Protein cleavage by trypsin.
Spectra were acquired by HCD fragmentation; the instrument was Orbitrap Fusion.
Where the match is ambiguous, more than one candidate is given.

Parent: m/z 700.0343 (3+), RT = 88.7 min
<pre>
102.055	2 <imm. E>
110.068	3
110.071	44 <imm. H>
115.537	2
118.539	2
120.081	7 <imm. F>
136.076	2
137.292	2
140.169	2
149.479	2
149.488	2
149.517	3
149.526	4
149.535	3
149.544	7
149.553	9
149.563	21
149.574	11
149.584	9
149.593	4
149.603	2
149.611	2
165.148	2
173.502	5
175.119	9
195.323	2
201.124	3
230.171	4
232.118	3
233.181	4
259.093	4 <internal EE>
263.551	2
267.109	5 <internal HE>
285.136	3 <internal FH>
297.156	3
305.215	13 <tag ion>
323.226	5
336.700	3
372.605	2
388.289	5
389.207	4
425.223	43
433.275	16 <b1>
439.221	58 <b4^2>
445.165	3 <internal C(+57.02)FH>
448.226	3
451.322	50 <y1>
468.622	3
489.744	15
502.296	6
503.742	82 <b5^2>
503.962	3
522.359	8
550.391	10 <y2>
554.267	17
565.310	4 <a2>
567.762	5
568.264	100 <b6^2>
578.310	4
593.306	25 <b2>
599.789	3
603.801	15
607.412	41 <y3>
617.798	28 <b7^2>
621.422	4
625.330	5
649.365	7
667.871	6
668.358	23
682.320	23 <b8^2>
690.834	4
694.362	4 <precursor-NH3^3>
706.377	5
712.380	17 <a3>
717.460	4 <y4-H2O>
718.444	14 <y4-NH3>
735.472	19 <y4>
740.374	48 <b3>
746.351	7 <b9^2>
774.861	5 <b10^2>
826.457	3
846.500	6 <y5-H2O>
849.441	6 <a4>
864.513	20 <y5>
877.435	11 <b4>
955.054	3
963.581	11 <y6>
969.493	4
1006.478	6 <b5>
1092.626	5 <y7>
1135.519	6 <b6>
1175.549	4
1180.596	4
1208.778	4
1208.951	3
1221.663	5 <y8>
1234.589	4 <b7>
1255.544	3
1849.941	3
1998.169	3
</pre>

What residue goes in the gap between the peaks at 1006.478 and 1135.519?
The peaks are 129.041 apart, matching glutamate (E) with residue mass 129.043.

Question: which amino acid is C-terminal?
Lysine, K.

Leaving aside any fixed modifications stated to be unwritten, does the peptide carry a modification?
Modified: yes (a TMTpro tag on the N-terminus, carbamidomethylation on C2 and a TMTpro tag on K12).

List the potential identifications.
1) (+304.21)-QC(+57.02)FHEEVEQGVK(+304.21) (confident, 99%)

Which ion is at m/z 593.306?
The signal at m/z 593.306 is annotated b2: the first 2 residues (QC), charge 1+.